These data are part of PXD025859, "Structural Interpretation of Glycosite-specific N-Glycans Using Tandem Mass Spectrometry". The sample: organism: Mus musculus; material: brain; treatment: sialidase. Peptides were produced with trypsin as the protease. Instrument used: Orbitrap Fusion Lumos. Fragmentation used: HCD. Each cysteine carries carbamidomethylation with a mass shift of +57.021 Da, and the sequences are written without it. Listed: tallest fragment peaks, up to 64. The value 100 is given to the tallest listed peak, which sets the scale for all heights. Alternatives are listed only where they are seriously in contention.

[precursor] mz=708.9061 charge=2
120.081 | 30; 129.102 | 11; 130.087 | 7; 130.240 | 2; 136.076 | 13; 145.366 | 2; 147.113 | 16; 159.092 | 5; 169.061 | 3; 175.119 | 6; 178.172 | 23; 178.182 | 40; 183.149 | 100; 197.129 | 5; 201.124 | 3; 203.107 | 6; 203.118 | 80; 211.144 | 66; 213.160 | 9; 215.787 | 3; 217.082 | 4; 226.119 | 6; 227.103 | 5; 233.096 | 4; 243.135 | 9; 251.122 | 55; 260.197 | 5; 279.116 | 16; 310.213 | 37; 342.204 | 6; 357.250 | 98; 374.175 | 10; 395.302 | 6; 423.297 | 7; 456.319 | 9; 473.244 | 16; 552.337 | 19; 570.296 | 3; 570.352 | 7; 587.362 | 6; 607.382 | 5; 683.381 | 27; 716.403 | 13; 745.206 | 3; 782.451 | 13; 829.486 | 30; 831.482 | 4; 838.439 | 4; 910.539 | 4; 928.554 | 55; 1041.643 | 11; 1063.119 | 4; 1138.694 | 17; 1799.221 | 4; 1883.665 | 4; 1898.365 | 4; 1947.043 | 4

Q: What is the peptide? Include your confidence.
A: FMPIVLEMVPLK, probability 0.99

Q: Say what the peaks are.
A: 120.081 (imm F) | 129.102 (y1-H2O) | 130.087 (y1-NH3) | 147.113 (y1) | 251.122 (a2) | 260.197 (y2) | 279.116 (b2) | 310.213 (internal PIV) | 342.204 (internal VLE) | 357.250 (y3) | 374.175 (internal LEM) | 423.297 (internal PIVL) | 456.319 (y4) | 473.244 (internal VLEM) | 552.337 (internal PIVLE) | 587.362 (y5) | 683.381 (internal PIVLEM) | 716.403 (y6) | 829.486 (y7) | 910.539 (y8-H2O) | 928.554 (y8) | 1041.643 (y9) | 1138.694 (y10)

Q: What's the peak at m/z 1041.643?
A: Ion: y9. m/z: 1041.643. Corresponds to the last 9 residues (IVLEMVPLK), charge 1+.

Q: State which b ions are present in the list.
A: b2.

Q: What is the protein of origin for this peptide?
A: Cytochrome c oxidase subunit 2 (Mtco2, P00405, Mus musculus), residues 206 to 217; the same sequence is also encoded elsewhere (other genes: 1).

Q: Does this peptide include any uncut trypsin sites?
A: None.